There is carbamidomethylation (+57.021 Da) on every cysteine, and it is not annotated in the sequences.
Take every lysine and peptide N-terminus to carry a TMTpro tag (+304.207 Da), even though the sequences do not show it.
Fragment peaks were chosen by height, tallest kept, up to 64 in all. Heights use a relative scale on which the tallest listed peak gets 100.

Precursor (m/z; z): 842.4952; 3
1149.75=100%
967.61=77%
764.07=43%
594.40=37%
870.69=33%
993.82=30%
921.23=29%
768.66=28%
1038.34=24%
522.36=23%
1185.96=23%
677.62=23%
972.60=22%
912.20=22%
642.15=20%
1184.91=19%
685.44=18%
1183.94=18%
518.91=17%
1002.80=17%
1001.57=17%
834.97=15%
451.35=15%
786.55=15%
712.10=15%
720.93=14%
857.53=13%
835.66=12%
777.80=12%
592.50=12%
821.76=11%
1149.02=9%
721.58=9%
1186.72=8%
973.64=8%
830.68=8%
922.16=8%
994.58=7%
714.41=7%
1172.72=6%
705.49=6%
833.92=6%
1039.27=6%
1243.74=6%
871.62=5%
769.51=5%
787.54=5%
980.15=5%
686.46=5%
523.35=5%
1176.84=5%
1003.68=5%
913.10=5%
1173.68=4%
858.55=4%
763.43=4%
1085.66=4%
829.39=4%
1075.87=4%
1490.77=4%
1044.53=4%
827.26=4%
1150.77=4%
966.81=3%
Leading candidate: ALKDFVASIDATYAK
Match confidence: 0.99
Calculated mass: 2524.4723 Da | Bonds covered: 12 of 14 | Observed mass: 2524.464 Da | Order not fixed by the main ion series: L2-D4
Interpreted peaks: 451.35 [y_1], 518.91 [b_4 2+], 522.36 [y_2], 523.35 [y_2 iso1], 592.50 [b_5 2+], 642.15 [b_6 2+], 677.62 [b_7 2+], 685.44 [y_3], 686.46 [y_3 iso1], 720.93 [b_8 2+], 768.66 [b_9-H2O 2+], 777.80 [b_9 2+], 786.55 [y_4], 787.54 [y_4 iso1], 834.97 [b_10 2+], 857.53 [y_5], 858.55 [y_5 iso1], 870.69 [b_11 2+], 912.20 [b_12-H2O 2+], 921.23 [b_12 2+], 972.60 [y_6], 973.64 [y_6 iso1], 993.82 [b_13-H2O 2+], 1002.80 [b_13 2+], 1038.34 [b_14 2+], 1075.87 [y_14 2+], 1085.66 [y_7], 1172.72 [y_8], 1173.68 [y_8 iso1], 1243.74 [y_9]

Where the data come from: The sample under study is from Homo sapiens. Experimental condition: strain: HEK293A; material: cells; extract: streptavidin pulldown of biotinylated proteins; multiplexed conditions: Galphaq(Q209L)-TurboID, Galphaq(wild type)-TurboID, TurboID-CaaX control. Digested with trypsin. Fragmentation: CID; instrument: Orbitrap Fusion. Fragment masses are of low resolution, good to about 0.5 m/z.